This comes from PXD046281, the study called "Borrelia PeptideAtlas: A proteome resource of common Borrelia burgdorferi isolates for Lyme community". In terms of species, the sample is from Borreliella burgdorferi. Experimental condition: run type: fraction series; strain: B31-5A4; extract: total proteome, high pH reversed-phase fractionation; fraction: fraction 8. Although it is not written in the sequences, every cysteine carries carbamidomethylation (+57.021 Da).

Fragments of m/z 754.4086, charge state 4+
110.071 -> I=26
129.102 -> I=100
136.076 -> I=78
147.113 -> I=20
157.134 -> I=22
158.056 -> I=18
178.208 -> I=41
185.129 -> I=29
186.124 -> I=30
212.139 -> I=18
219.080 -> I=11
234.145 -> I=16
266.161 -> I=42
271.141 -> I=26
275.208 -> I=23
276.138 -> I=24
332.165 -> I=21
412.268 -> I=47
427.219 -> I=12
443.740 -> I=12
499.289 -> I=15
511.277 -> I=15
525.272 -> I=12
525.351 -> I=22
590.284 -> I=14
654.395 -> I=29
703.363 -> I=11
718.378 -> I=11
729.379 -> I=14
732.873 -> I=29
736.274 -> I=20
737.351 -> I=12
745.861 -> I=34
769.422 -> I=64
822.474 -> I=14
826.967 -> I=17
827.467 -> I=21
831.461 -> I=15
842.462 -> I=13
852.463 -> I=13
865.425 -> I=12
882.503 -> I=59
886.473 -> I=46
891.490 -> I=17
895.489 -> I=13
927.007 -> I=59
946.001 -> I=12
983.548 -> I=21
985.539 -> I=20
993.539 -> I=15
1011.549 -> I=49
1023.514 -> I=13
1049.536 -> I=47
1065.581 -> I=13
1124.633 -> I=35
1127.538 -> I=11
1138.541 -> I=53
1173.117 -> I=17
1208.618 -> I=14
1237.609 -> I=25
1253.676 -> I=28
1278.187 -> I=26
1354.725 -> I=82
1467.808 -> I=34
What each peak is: Imm-H 110.071 | y(1)-H2O 129.102 | Imm-Y 136.076 | y(1) 147.113 | a(2) 157.134 | b(2) 185.129 | GK internal 186.124 | AM(ox) internal 219.080 | HK internal 266.161 | y(2) 275.208 | M(ox)K internal 276.138 | b(3) 332.165 | y(3) 412.268 | PLSE internal 427.219 | b(8) 2+ 443.740 | b(9) 2+ 525.272 | y(4) 525.351 | PLSEY internal 590.284 | y(5) 654.395 | PLSEYL internal 703.363 | y(6) 769.422 | b(8)-CH4SO 822.474 | y(14) 2+ 826.967 | y(14) 2+ isotope 827.467 | y(22) 3+ 852.463 | y(7) 882.503 | b(8) 886.473 | y(15) 2+ 891.490 | y(16) 2+ 927.007 | b(17) 2+ 946.001 | y(17) 2+ 983.548 | b(9)-CH4SO 985.539 | y(8)-H2O 993.539 | y(8) 1011.549 | b(9) 1049.536 | y(9) 1124.633 | y(20) 2+ 1173.117 | y(10) 1253.676 | y(22) 2+ 1278.187 | y(11) 1354.725 | y(12) 1467.808
Potential peptides: {"IAM(ox)KPLSEYLAEGKITELELDEIHKK": 0.99}
PTMs: oxidation on M3; Molecular formula: C135H224N32O43S; Monoisotopic mass: 3013.6046 Da; Precursor error: +0.2 ppm; Explained intensity: 74%; Order not fixed by the main ion series: I1-A2, P5-L6, S7-E8, G13-K14